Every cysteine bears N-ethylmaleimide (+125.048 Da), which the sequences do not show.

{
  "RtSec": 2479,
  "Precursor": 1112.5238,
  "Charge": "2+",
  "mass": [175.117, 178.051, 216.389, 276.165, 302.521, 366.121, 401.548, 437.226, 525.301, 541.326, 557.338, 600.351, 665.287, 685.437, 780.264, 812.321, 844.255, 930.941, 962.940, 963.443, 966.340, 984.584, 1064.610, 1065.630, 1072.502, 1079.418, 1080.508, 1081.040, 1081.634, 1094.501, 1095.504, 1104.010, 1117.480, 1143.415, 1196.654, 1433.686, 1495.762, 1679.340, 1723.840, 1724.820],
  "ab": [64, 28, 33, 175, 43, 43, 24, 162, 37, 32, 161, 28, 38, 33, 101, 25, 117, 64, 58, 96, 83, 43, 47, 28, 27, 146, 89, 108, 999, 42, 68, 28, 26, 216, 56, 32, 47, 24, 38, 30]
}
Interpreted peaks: 175.117 y1, 366.121 internal-HC, 437.226 b3, 525.301 internal-PPTTK, 541.326 y10(2+), 557.338 y5, 665.287 b4, 685.437 y6, 812.321 b5, 930.941 y16-CH4SO(2+), 962.940 y16(2+), 963.443 y16(2+) M+1, 984.584 y9, 1064.610 y10-NH3, 1079.418 b8-CH4SO, 1081.634 y10, 1104.010 p-NH3(2+), 1143.415 b8, 1196.654 y11, 1495.762 y14-CH4SO
Suggested sequence: WLHCM[Oxidation]TDDPPTTKPLTAR - fairly confident
Modified residues: oxidation on M5
Calculated mass: 2223.0453 Da
Precursor mass error: -5.5 ppm
Matched intensity: 68%
Bond coverage: 10 of 17
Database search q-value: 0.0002
Observed mass: 2223.033 Da
Order taken from the database: W1-L2, T6-D7, P10-T12, P14-A17

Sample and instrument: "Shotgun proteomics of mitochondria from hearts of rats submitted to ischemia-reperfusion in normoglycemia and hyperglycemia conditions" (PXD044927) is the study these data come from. The material is from Rattus norvegicus. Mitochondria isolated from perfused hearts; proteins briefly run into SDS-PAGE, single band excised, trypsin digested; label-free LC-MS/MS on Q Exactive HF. Sample conditions: material: cardiac mitochondria; treatment: ex vivo ischemia-reperfusion; medium: hyperglycemic Krebs-Henseleit buffer. Digest: trypsin. Instrument used: Q Exactive HF.